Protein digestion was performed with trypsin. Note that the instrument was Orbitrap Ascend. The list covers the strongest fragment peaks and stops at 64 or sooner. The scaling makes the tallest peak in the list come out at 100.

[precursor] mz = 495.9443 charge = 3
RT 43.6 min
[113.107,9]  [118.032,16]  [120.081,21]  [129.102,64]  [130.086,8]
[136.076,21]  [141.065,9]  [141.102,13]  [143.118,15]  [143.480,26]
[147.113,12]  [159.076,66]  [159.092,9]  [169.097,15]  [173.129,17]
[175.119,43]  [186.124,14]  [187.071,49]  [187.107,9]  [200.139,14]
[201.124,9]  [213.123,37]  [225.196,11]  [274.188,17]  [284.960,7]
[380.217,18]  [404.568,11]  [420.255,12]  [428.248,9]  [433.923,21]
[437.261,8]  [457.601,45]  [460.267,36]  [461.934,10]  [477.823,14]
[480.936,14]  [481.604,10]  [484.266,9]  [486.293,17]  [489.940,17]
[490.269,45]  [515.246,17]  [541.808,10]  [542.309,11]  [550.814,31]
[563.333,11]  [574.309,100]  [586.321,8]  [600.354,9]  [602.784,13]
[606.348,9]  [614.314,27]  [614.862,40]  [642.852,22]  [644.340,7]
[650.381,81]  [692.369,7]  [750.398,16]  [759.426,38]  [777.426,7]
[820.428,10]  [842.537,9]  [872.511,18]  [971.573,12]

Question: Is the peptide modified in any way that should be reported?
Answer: Yes. Present: carbamidomethylation on K8.

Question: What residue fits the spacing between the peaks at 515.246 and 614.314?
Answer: Measured gap 99.068 versus residue mass 99.068: a match to valine (V).

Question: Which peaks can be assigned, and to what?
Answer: 175.119 (y1 +R) | 274.188 (y2 +V) | 460.267 (y3 +W) | 574.309 (y4 +N) | 759.426 (y5 +K[Carbamidomethyl]) | 380.217 (y5²⁺) | 872.511 (y6 +L) | 971.573 (y7 +V) | 486.293 (y7²⁺) | 550.814 (y8²⁺ +E) | 614.862 (y9²⁺ +K) | 650.381 (y10²⁺ +A) | 433.923 (y10³⁺) | 457.601 (y11³⁺ +A) | 187.071 (b2 +DA) | 515.246 (b5 +AKE) | 614.314 (b6 +V) | 428.248 (y6-NH3²⁺) | 541.808 (y8-H2O²⁺) | 606.348 (y9-NH3²⁺) | 159.076 (a2) | 586.321 (a6) | 489.940 (prec-H2O³⁺) | 490.269 (prec-NH3³⁺) | 200.139 (internal-AK) | 159.092 (W immonium) | 542.309 (y8-H2O²⁺ M+1)

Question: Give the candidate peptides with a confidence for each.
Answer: DAAKEVLK[Carbamidomethyl]NWVR (probable, 90%)